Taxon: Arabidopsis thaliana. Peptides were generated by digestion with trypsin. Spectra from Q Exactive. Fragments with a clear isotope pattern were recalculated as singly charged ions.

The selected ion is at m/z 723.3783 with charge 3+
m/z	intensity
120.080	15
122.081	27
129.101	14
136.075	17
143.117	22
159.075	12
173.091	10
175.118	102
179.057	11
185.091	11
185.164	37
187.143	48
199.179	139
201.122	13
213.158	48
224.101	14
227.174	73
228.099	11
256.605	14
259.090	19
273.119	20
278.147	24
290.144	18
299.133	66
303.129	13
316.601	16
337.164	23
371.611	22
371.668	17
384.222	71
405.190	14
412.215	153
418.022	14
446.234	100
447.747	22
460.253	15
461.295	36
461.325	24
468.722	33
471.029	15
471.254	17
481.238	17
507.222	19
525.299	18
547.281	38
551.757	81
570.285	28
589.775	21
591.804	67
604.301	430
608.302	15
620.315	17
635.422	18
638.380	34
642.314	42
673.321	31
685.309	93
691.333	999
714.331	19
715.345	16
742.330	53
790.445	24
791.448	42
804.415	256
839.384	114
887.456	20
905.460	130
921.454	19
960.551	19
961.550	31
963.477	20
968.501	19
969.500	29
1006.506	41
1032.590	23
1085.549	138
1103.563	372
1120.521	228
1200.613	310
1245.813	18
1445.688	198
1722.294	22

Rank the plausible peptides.
LLPSGGISADGPPTTLSGTGVDR
Confidence: 0.99

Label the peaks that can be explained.
  159.075 int SA
  175.118 y(1)
  185.091 int PS
  199.179 a(2)
  201.122 int IS
  227.174 b(2)
  273.119 y(2)-NH3
  290.144 y(2)
  299.133 int PSGG
  303.129 int SGTG
  337.164 y(7)-H2O^2
  412.215 int PSGGI
  446.234 y(4)
  525.299 b(6)
  547.281 y(5)
  591.804 y(12)-H2O^2
  604.301 y(6)
  620.315 y(13)-H2O^2
  638.380 b(7)
  673.321 y(7)-H2O
  691.333 y(7)
  804.415 y(8)
  887.456 y(9)-H2O
  905.460 y(9)
  968.501 b(11)
  1006.506 y(10)
  1085.549 y(11)-H2O
  1103.563 y(11)
  1200.613 y(12)

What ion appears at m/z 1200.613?
m/z 1200.613: y(12), the last 12 residues (PPTTLSGTGVDR), charge 1+.